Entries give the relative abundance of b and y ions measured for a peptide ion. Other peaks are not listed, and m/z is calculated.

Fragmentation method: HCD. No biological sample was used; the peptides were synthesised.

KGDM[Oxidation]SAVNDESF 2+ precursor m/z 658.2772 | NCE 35
166.086 100 y1
186.124 1 b2
253.118 76 y2
301.151 4 b3
303.631 5 b6++
353.165 1 b7++
448.186 3 b4
467.700 7 b9++
535.218 5 b5
606.255 19 b6
705.324 24 b7
819.367 9 b8
934.393 18 b9
1063.436 6 b10
1150.468 1 b11

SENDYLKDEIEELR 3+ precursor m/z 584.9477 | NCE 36
175.119 24 y1
217.082 48 b2
288.203 50 y2
417.246 30 y3
446.152 5 b4
516.272 27 y8++
546.288 66 y4
572.814 11 y9++
654.346 10 y10++
659.372 35 y5
711.859 7 y11++
768.881 15 y12++
788.415 37 y6
833.402 2 y13++
903.442 100 y7
965.421 2 b8
1031.537 68 y8
1094.464 5 b9
1144.621 25 y9
1307.684 2 y10

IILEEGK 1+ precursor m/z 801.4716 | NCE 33
147.113 7 y1
204.134 43 y2
227.175 100 b2
333.177 60 y3
340.259 33 b3
462.219 54 y4
469.302 20 b4
575.304 83 y5
598.345 7 b5
688.388 14 y6

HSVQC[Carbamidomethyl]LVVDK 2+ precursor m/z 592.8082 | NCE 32
147.113 53 y1
225.098 77 b2
262.140 100 y2
306.632 19 b5++
324.167 14 b3
361.208 61 y3
363.174 18 b6++
412.708 6 b7++
452.225 18 b4
460.277 22 y4
462.242 1 b8++
573.361 8 y5
612.256 38 b5
725.340 53 b6
733.391 15 y6
824.408 57 b7
861.450 15 y7
923.477 17 b8
960.518 33 y8
1038.504 15 b9
1047.550 51 y9

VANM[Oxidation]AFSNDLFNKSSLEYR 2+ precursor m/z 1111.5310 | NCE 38
171.113 26 b2
175.119 52 y1
285.156 68 b3
338.182 100 y2
432.191 16 b4
467.225 27 y3
503.228 9 b5
580.309 20 y4
650.297 5 b6
667.341 43 y5
737.329 5 b7
743.370 5 y12++
754.373 89 y6
882.468 35 y7
996.511 64 y8
1143.579 71 y9
1256.663 70 y10
1371.690 32 y11
1485.733 28 y12
1555.721 8 b14
1572.765 43 y13
1719.834 9 y14

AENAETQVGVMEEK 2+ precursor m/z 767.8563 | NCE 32
147.113 24 y1
201.087 47 b2
276.155 23 y2
315.130 55 b3
386.167 24 b4
405.198 19 y3
536.238 68 y4
635.307 14 y5
692.328 100 y6
791.397 53 y7
919.455 14 y8
1020.503 69 y9
1149.546 51 y10
1220.583 27 y11
1334.626 9 y12